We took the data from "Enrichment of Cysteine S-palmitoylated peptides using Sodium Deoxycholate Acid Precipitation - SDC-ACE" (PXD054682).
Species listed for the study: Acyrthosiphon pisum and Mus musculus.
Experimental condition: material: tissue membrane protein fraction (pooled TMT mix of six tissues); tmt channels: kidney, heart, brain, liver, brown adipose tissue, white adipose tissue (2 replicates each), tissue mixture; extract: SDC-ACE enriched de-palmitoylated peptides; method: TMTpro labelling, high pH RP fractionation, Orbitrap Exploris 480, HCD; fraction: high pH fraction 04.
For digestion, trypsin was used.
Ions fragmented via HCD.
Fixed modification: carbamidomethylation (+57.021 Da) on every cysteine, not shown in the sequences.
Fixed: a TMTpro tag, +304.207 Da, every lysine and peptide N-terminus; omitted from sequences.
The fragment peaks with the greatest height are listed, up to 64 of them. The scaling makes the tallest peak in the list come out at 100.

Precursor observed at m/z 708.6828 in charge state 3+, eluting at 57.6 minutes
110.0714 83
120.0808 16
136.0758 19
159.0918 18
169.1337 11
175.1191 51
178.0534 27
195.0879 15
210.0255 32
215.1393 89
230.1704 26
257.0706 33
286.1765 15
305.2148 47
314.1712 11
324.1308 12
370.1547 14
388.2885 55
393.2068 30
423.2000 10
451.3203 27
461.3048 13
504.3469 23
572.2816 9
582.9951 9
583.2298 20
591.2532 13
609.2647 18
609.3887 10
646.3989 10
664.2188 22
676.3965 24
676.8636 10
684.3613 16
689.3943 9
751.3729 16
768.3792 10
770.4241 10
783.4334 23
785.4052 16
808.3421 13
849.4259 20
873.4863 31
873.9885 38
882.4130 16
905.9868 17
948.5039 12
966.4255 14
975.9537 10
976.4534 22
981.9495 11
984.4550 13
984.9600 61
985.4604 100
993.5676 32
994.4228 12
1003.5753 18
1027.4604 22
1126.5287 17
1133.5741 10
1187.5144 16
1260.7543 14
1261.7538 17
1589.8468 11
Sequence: QGCTMVVGSDGRYFSR (prob. 90%)
Modified residues: only the fixed ones; Formula: C83[13C]7H143N25[15N]2O28S2; Theoretical neutral mass: 2123.0213 Da; Error: +2.5 ppm; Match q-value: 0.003; Protein: Phosphoglucomutase-like protein 5 (Pgm5, Q8BZF8); Position in protein: 58-73; Organism: Mus musculus; Precursor neutral mass: 2123.027 Da; Residues whose order the peaks leave open: Q1-T4, V6-D10, G11-R12, Y13-S15
Peaks accounted for: {"imm F": 120.08, "imm Y": 136.08, "y1": 175.12, "cleaved tag": 305.21, "y6++": 393.21, "y4": 572.28, "b4": 751.37, "y6-NH3": 768.38, "y6": 785.41, "b5": 882.41, "y9-NH3": 1027.46, "y10-NH3": 1126.53}